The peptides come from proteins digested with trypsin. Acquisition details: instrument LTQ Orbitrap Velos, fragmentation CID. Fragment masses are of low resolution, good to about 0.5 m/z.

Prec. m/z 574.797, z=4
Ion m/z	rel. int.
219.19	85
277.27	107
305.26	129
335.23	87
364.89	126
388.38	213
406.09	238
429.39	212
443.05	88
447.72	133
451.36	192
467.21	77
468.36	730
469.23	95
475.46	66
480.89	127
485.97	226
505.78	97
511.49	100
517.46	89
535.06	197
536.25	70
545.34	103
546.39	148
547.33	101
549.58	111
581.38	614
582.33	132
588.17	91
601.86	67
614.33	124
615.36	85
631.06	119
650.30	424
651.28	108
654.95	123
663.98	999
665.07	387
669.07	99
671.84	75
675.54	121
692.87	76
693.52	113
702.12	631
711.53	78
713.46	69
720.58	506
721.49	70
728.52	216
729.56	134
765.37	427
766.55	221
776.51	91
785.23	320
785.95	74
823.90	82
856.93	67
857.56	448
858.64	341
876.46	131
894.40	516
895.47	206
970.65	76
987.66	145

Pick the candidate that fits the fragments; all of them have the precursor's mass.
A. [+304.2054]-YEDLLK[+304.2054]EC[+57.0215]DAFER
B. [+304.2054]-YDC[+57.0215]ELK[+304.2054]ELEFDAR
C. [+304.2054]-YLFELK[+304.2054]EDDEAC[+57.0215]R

Candidate C: [+304.2054]-YLFELK[+304.2054]EDDEAC[+57.0215]R. In terms of matched b and y ions, the counts are 2 for A, 3 for B and 20 for C.

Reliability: 99%
Identified fragments: 335.23 y2, 447.72 y7++, 468.36 b1, 469.23 b1 M+1, 581.38 b2, 582.33 b2 M+1, 650.30 y5, 651.28 y5 M+1, 663.98 y8++, 702.12 b6++, 720.58 y9++, 728.52 b3, 729.56 b3 M+1, 765.37 y6, 785.23 y10++, 857.56 b4, 894.40 y7, 895.47 y7 M+1, 970.65 b5